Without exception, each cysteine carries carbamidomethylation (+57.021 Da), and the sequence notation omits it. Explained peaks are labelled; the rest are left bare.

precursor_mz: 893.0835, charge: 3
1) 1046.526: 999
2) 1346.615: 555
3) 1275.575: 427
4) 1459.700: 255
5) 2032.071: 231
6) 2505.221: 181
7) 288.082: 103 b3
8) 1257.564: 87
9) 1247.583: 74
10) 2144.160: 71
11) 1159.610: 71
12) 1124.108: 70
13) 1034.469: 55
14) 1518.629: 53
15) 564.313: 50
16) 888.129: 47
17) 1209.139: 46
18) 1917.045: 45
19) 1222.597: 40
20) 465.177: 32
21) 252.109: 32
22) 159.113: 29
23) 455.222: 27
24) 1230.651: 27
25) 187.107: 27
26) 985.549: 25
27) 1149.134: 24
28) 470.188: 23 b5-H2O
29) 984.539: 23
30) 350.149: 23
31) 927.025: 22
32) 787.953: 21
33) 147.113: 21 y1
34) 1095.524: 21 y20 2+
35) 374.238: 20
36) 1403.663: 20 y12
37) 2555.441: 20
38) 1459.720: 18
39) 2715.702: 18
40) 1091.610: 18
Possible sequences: {"DGDVTITN[Deamidated]DGATILSM[Oxidation]MDVDHQIAK": "30%", "DGDVTITN[Deamidated]DGATILSMM[Oxidation]DVDHQIAK": "25%"}
The doubt is over which residue is modified.
Measured neutral mass: 2676.229 Da

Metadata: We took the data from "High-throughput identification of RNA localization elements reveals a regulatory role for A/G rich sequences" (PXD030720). The specimen is from Mus musculus. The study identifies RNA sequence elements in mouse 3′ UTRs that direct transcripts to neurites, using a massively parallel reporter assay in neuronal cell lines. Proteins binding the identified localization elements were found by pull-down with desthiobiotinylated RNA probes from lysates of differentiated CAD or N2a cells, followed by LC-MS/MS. The enzyme used for digestion was trypsin. Recorded on Q Exactive HF. Processing: isotope clusters collapsed and converted to charge 1; other peaks left as measured.